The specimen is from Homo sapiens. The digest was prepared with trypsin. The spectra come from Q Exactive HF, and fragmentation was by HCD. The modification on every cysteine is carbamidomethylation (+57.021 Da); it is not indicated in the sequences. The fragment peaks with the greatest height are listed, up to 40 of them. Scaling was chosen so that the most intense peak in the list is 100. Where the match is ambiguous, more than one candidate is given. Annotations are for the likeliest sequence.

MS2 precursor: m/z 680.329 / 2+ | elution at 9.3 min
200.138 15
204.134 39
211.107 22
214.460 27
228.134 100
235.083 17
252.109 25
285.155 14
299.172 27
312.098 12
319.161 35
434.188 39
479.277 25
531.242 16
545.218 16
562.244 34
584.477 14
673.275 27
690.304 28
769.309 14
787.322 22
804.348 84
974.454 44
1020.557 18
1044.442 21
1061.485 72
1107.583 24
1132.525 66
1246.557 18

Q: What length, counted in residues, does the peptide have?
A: Peptide length = 12 residues.

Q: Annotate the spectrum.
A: 204.134 is y2+ +GK | 319.161 is y3+ +D | 434.188 is y4+ +D | 562.244 is y5+ +Q | 690.304 is y6+ +Q | 804.348 is y7+ +N | 974.454 is y8+ +K[+42.0106] | 1061.485 is y9+ +S | 531.242 is y9++ | 1132.525 is y10+ +A | 1246.557 is y11+ +N | 228.134 is b2+ +IN | 299.172 is b3+ +A | 545.218 is y5-NH3+ | 673.275 is y6-NH3+ | 787.322 is y7-NH3+ | 211.107 is b2-NH3+ | 200.138 is a2+ | 285.155 is int(K[+42.0106]N)

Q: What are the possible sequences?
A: INASK[+42.0106]NQQDDGK (prob. 99%)

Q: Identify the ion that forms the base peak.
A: The identity of the m/z 228.134 peak is b2+: the first 2 residues (IN), charge 1+.

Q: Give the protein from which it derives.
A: Heterogeneous nuclear ribonucleoprotein D-like (HNRNPDL, O14979), residues 138 to 149.